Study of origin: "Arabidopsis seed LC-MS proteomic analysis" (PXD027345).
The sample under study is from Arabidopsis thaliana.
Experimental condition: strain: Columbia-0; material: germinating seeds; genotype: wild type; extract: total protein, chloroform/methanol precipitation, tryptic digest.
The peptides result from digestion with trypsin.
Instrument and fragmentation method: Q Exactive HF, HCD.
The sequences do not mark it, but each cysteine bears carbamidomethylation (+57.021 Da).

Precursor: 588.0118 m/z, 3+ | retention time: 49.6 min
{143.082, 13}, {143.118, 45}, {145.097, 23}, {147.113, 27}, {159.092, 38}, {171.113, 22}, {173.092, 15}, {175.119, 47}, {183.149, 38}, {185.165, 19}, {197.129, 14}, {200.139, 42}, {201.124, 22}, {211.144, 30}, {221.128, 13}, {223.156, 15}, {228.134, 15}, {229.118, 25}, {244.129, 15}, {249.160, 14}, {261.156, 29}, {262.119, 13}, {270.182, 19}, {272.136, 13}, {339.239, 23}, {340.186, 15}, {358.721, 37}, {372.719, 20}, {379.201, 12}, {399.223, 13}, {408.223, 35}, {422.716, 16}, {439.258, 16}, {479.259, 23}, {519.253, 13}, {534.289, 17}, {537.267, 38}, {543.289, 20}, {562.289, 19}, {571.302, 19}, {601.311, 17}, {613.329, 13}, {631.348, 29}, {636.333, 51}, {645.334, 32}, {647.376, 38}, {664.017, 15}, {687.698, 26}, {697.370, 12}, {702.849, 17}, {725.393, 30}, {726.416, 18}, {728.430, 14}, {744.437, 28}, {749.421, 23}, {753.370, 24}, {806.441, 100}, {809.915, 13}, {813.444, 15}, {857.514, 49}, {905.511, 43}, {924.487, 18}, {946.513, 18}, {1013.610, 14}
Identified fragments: 147.113 (y1 +K); 261.156 (y2 +N); 408.223 (y3 +F); 537.267 (y4 +E); 636.333 (y5 +V); 749.421 (y6 +L); 806.441 (y7 +G); 905.511 (y8 +V); 534.289 (b4); 647.376 (b5 +L); 744.437 (b6 +P); 372.719 (b6(2+)); 857.514 (b7 +I); 1013.610 (b9 +VG); 244.129 (y2-NH3); 519.253 (y4-H2O); 726.416 (b6-H2O); 270.182 (int IVG); 399.223 (int GLVE)
Call: IKEYLPIVGLVEFNK [99%]
Elemental formula: C85H136N18O22
Monoisotopic mass: 1761.0077 Da
Precursor mass error: +3.4 ppm
Matched intensity: 38%
Bond coverage: 11 of 14
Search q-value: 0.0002
Order taken from the database: I1-Y4